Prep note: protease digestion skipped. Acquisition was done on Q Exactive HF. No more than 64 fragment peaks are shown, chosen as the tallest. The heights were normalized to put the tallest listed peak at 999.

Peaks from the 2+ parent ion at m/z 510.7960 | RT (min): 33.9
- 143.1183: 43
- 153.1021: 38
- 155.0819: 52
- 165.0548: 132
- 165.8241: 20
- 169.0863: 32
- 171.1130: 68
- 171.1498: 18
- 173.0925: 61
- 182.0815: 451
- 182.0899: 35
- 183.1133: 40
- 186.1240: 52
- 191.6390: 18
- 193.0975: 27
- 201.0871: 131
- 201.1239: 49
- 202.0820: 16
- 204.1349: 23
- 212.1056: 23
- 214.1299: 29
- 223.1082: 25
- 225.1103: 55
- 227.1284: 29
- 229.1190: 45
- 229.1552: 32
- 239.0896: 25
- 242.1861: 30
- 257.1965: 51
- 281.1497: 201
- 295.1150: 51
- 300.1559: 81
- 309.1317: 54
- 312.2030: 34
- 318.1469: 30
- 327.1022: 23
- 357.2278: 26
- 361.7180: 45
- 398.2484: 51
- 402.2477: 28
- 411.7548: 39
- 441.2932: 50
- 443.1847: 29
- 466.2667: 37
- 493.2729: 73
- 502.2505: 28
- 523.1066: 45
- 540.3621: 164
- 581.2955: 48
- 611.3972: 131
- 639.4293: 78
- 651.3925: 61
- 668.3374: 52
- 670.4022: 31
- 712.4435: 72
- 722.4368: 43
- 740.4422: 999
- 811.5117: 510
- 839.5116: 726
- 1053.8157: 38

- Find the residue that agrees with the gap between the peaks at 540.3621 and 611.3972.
  A gap of 71.0351 fits alanine (A), residue mass 71.0371.

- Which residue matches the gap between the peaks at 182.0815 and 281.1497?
  The residue matching the gap of 99.0682 is valine (V), residue mass 99.0684.

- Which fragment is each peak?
  m/z 740.4422: b7
m/z 839.5116: b8
m/z 811.5117: a8
m/z 182.0815: y1
m/z 281.1497: y2
m/z 540.3621: b5
m/z 201.0871: int. AE
m/z 611.3972: b6
m/z 300.1559: int. VAE
m/z 712.4435: a7
m/z 171.1130: int. VA
m/z 173.0925: int. AE-CO
m/z 441.2932: b4
m/z 201.1239: int. EV-CO
m/z 229.1190: int. EV
m/z 361.7180: b7-H2O++
m/z 722.4368: b7-H2O
m/z 143.1183: int. VA-CO
m/z 214.1299: b2

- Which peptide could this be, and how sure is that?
  GRKVVAEVY
Conf.: 0.99
Next best: nothing close

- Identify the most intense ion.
  The identity of the m/z 740.4422 peak is b7: the first 7 residues (GRKVVAE), charge 1+.

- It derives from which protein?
  Poly(U)-binding-splicing factor PUF60 (PUF60, Q9UHX1), residues 539 to 547.

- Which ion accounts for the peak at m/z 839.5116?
  m/z 839.5116 is assigned as b8, that is, the first 8 residues (GRKVVAEV), charge 1+.